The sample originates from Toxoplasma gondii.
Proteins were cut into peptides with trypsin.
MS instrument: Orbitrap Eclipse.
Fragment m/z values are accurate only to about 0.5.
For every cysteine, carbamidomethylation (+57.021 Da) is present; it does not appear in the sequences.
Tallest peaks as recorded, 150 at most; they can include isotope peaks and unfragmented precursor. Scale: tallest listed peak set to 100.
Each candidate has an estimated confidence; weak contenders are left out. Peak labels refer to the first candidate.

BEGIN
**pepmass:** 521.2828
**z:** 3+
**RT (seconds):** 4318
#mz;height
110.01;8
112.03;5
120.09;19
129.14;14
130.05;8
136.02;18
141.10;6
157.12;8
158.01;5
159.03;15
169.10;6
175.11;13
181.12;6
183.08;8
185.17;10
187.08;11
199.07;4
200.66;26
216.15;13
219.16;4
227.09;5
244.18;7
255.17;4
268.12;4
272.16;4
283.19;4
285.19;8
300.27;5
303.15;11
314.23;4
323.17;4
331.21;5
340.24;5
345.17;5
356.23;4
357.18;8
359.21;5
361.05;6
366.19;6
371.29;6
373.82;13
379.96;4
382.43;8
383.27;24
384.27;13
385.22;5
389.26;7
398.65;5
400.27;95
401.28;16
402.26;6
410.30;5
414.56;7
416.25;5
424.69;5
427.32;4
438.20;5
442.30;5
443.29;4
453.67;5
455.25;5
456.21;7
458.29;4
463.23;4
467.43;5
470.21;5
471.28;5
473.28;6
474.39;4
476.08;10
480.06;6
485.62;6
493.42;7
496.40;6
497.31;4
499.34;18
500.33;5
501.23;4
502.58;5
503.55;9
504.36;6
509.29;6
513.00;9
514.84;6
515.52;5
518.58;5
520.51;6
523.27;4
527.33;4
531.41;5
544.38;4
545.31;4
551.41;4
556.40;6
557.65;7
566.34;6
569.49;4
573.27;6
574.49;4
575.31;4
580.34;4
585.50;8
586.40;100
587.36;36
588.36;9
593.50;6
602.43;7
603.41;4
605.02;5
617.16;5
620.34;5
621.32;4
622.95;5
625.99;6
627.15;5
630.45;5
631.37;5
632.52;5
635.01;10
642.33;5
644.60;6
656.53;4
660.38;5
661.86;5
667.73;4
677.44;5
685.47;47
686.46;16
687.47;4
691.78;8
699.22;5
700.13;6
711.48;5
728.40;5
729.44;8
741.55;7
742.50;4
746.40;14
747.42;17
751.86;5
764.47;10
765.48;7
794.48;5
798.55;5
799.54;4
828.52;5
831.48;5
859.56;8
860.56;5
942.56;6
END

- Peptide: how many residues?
  The peptide is 16 residues long.

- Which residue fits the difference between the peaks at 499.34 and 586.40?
  The spacing of 87.06 matches serine (S), whose residue mass is 87.03.

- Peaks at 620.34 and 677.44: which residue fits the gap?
  Subtraction gives 57.10, which matches the residue mass of glycine (G) (57.02).

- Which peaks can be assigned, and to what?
  immonium F 120.09; y1 175.11; y4++ 200.66; b2 216.15; b3-H2O or y3-H2O 285.19; b3 or y3 303.15; b8-H2O++ 373.82; y4 400.27; y4 isotope 401.28; b5 473.28; y5 499.34; y5 isotope 500.33; y6 586.40; y6 isotope 587.36; b6 620.34; b7 677.44; y7 685.47; y7 isotope 686.46; b8-H2O 746.40; b8-NH3 747.42; b8 764.47; y8 798.55; y10 942.56

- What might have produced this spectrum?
  TNSVAFGSLVSVPGAR
Probability correct: 99%